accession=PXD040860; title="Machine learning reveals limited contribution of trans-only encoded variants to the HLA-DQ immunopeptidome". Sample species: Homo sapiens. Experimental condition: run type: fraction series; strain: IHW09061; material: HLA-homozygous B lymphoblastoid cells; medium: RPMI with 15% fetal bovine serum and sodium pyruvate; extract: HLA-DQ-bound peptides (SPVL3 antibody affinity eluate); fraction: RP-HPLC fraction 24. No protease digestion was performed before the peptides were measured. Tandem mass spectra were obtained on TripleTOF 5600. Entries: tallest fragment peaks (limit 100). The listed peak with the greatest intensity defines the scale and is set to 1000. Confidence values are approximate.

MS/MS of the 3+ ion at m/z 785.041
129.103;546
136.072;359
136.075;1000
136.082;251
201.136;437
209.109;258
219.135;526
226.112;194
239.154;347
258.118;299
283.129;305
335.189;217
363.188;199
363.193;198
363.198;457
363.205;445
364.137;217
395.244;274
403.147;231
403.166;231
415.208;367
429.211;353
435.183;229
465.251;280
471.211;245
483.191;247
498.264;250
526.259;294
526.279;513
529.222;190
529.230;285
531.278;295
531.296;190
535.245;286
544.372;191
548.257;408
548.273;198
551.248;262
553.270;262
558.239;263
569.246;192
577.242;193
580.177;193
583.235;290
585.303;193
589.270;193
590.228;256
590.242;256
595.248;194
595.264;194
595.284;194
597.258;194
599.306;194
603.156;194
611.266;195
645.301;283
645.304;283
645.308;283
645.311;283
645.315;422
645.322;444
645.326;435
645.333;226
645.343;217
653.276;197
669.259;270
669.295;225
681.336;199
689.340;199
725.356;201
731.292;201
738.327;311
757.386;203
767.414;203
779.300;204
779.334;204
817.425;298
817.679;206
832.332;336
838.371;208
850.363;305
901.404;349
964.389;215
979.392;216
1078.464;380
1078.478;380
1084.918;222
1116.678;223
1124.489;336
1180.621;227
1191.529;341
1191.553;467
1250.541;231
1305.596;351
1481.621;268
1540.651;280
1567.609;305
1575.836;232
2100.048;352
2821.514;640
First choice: EPYPAEYEVINQFQPPPAYT
Chance of being right: 0.90
Modifications: none | Calculated monoisotopic mass: 2352.0950 Da | Explained intensity: 14% | Protein: Transmembrane protein 127 (TMEM127, O75204) | Protein positions: 218-237 | Measured neutral mass: 2352.101 Da
Fragment matches:
136.075  immonium Y
283.129  y2
548.273  y5
645.326  y6
669.295  b6-H2O
850.363  b7
979.392  b8
1078.478  b9
1191.553  b10
1305.596  b11